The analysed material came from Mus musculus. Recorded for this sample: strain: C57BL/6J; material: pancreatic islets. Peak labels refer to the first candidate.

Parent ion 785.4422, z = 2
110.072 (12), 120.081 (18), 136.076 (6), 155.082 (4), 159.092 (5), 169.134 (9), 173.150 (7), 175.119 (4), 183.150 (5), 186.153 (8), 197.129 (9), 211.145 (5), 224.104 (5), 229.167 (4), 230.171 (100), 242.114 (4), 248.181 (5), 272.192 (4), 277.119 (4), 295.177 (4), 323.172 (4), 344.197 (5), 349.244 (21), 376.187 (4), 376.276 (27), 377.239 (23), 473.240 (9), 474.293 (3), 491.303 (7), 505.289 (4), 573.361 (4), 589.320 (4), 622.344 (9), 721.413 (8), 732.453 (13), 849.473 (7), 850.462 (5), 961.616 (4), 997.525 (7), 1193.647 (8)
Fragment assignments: imm. F = 120.08, tag ion = 230.17, internal PVF = 344.20, a1+ = 349.24, internal VFE = 376.19, y1+ = 376.28, b1+ = 377.24, internal PVFE = 473.24, b2+ = 474.29, y2+ = 491.30, b3+ = 573.36, y3+ = 622.34, y4+ = 721.41, b5+ = 849.47, y5+ = 850.46, y6+ = 997.53, y8+ = 1193.65
Leading candidate: [+229.1629]-FPVFEVMN[+0.9840]K[+229.1629]
Chance of being right: 99%
Modified residues: a TMT 6/10/11-plex tag on the N-terminus, deamidation on N8 and a TMT 6/10/11-plex tag on K9 | Calculated mass: 1568.8678 Da | Matched intensity: 67% | Protein's organism: Mus musculus | Precursor neutral mass: 1568.870 Da | Residues whose order the peaks leave open: none